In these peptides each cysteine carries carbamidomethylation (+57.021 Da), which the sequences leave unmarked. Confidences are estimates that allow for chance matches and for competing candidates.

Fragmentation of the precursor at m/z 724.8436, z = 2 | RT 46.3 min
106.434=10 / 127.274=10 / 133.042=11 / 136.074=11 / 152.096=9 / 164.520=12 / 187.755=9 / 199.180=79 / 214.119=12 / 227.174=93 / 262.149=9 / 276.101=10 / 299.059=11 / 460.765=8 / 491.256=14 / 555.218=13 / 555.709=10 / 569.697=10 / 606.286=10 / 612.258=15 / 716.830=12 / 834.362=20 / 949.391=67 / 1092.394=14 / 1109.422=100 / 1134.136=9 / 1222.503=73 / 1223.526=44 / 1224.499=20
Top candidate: ILICDNNDQTSR [high]
Theoretical neutral mass: 1447.6725 Da
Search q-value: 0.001
Protein: CUB and zona pellucida-like domain-containing protein 1 (Cuzd1, P70412)
Position in protein: 500-511
Measured neutral mass: 1447.673 Da
Residues the ladder does not order: Q9-T10, S11-R12
Fragment matches: 133.042 immonium C(cam), 199.180 a2, 227.174 b2, 262.149 y2, 491.256 y4, 555.218 y9^2+, 606.286 y5, 834.362 y7, 949.391 y8, 1092.394 y9-NH3, 1109.422 y9, 1222.503 y10

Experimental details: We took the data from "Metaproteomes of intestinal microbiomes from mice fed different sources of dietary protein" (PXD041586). Conditions of this sample: strain: C57BL/6J; material: feces; treatment: 20% casein protein diet. Proteolytic enzyme: trypsin. Which instrument and fragmentation? Q Exactive HF and HCD.